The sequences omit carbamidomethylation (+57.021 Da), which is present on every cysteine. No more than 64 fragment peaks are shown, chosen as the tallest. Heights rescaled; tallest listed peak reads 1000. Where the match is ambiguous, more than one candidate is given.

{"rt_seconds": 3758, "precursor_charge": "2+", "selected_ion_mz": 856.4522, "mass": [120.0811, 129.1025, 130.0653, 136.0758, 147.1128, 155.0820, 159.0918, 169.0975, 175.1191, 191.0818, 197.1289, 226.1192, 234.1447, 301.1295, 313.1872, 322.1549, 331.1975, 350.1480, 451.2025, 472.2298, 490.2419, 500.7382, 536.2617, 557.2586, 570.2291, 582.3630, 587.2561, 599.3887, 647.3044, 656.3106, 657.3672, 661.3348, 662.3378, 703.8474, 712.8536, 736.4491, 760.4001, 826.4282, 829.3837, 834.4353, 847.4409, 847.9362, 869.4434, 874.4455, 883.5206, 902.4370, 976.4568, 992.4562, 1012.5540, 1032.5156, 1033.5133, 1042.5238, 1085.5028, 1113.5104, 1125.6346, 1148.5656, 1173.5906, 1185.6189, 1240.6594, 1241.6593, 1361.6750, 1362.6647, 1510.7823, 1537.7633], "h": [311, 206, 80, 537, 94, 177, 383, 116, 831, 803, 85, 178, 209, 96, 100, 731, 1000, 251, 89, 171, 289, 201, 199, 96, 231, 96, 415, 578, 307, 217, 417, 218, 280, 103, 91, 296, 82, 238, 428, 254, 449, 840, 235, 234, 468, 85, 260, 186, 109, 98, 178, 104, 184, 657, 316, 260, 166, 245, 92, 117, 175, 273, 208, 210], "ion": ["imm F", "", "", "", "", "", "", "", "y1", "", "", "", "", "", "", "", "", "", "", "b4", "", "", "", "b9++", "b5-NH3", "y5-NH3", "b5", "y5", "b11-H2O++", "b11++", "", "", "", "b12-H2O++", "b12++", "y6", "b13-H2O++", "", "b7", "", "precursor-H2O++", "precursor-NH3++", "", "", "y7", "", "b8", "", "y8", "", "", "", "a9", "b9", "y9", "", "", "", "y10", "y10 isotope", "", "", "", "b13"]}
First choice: (pyro)-QGFRDIEFHPTILR
Certainty: 99%
Mods: cyclisation to pyroglutamate on the N-terminus | Formula: C79H118N22O21 | Monoisotopic mass: 1710.8842 Da | Error: +3.3 ppm | Share of listed intensity explained: 45% | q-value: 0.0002 | Protein: Putative L-lactate dehydrogenase (lldD, P9WND5) | Precursor neutral mass: 1710.890 Da

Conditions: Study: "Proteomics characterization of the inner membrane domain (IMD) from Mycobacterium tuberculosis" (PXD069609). Organism(s): Mycobacterium tuberculosis TBR27. Membrane fractions pelleted, SDS-PAGE short run, in-gel trypsin digestion; nanoLC on C18 column, 150 min gradient, Q Exactive DDA, HCD. Conditions of this sample: material: inner membrane domain fraction; medium: Middlebrook 7H9 with OADC. The digesting enzyme was trypsin. Analysis was carried out on Q Exactive.